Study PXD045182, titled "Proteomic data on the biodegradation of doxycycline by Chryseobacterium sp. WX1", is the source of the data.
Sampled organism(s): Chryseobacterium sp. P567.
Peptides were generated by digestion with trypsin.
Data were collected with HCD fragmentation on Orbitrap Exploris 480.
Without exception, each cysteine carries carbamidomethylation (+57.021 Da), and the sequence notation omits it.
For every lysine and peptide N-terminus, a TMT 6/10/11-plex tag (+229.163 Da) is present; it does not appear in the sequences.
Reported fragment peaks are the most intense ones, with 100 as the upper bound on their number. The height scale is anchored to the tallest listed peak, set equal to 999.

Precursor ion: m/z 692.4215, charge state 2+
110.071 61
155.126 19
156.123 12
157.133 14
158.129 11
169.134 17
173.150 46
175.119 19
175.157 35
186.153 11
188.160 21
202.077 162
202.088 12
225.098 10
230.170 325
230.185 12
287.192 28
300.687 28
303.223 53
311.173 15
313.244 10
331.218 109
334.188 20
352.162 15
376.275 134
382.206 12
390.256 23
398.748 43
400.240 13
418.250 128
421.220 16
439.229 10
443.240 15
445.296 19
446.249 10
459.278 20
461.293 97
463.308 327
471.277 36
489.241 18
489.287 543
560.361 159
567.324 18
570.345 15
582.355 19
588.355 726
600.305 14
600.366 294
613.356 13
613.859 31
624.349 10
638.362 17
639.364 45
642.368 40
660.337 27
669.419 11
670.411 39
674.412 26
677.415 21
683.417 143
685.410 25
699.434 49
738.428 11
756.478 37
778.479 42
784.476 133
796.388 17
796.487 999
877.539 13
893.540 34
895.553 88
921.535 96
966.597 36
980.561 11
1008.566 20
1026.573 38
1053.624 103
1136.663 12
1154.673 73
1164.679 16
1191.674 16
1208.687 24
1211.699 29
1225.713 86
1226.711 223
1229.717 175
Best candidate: TSAVPVHSK (0.99)
Elemental formula: C56[13C]8H108N14[15N]2O17
Calculated monoisotopic mass: 1382.8287 Da
Matched intensity: 76%
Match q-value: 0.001
Order taken from the database: none
Peak identities: y5 (796.487) | b4 (588.355) | b3 (489.287) | y2 (463.308) | cleaved tag (230.170) | y3 (600.366) | a4 (560.361) | prec-H2O++ (683.417) | y1 (376.275) | b6 (784.476) | b2 (418.250) | b1 (331.218) | y8 (1053.624) | a3 (461.293) | b7 (921.535) | y6 (895.553) | H immonium (110.071) | a1 (303.223) | y4 (699.434) | y5++ (398.748) | y5-H2O (778.479) | a6 (756.478) | b3-H2O (471.277) | y7 (966.597) | a7 (893.540) | b5 (685.410) | a2 (390.256) | int. PVH (334.188) | b8 (1008.566) | y3-H2O (582.355) | y2-H2O (445.296) | int. PVHS (421.220) | b4-H2O (570.345) | b2-H2O (400.240) | y6-H2O (877.539) | int. HS (225.098)